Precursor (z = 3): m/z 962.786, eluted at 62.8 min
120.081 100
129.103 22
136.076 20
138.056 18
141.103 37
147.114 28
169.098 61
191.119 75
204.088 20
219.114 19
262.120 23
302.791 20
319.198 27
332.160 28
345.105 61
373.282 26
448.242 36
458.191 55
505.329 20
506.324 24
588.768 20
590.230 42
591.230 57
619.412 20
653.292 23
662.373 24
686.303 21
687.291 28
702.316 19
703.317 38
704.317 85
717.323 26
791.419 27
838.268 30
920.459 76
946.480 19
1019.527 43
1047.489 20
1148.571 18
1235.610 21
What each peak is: y(1) 147.11; y(3) 319.20; y(4) 448.24; y(6) 662.37; y(7) 791.42; y(8) 920.46; y(9) 1019.53; y(10) 1148.57; y(11) 1235.61; b(2) 219.11; y(1)-H2O 129.10; a(2) 191.12; internal-PAY 332.16; immonium F 120.08; immonium Y 136.08
Peptide call: AFPAYYTSHVQEEQSEVEETIEATK
Confidence: 0.90
Share of listed intensity explained: 41%
Backbone bonds with an ion: 10 of 24
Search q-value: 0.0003
Protein: Neurofilament light polypeptide (Nefl, P19527)
Location: 439-463
Species: Rattus norvegicus
Observed mass: 2885.336 Da

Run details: The study covers Mus musculus and Rattus norvegicus. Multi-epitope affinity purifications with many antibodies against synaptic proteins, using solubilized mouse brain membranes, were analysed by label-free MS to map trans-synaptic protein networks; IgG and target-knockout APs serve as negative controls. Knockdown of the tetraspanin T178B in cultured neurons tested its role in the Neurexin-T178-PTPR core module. Cleaved with trypsin. The spectra were recorded with HCD fragmentation.